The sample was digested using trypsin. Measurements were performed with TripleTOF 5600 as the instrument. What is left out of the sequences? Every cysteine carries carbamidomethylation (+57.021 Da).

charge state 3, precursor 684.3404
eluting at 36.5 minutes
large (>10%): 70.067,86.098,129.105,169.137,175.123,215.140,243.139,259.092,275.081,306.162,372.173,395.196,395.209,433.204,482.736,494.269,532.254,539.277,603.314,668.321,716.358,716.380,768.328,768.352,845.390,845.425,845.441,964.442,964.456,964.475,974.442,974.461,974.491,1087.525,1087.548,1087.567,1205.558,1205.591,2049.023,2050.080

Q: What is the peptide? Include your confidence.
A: HTGVVCNPVLEELAPEMR (secure)

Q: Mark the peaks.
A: immonium P 70.067 | immonium L/I 86.098 | EE internal 259.092 | CN internal 275.081 | y(2) 306.162 | b(4) 395.209 | b(8)++ 433.204 | b(9)++ 482.736 | b(5) 494.269 | y(4) 532.254 | b(10)++ 539.277 | b(12)++ 668.321 | b(13)-NH3++ 716.358 | y(6) 716.380 | b(7) 768.352 | y(7) 845.425 | b(9) 964.475 | y(8) 974.461 | y(9) 1087.548

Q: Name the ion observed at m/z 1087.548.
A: At m/z 1087.548 the ion is y(9), which denotes the last 9 residues (LEELAPEMR), charge 1+.

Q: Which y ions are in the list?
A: y2, y4, y6, y7, y8 and y9.